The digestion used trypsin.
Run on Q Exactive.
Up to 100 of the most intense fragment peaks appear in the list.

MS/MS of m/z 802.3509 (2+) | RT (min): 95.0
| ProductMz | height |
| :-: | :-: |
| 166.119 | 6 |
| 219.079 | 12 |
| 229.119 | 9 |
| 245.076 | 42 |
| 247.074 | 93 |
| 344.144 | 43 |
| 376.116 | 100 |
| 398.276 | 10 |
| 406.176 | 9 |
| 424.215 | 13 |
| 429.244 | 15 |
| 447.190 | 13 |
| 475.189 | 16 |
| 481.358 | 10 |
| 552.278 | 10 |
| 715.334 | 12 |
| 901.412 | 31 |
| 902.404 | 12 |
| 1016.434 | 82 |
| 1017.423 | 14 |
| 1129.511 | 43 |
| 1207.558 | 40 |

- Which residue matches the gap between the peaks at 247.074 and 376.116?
  The gap comes to 129.042. The residue that fits is glutamate (E), residue mass 129.043.

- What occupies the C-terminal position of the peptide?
  K, lysine.

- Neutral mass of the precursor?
  (m/z − 1.00728) × 2 = 1602.687 Da.

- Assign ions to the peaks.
  424.22,y3
552.28,y4
715.33,y5
901.41,y7
1016.43,y8
1129.51,y9
247.07,b2
376.12,b3
475.19,b4
219.08,a2
447.19,a4
229.12,EV internal
245.08,DE internal
344.14,DEV internal

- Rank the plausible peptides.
  MDEVIDGEYQNYK (very strong)

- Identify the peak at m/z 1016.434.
  The identity of the m/z 1016.434 peak is y8: the last 8 residues (DGEYQNYK), charge 1+.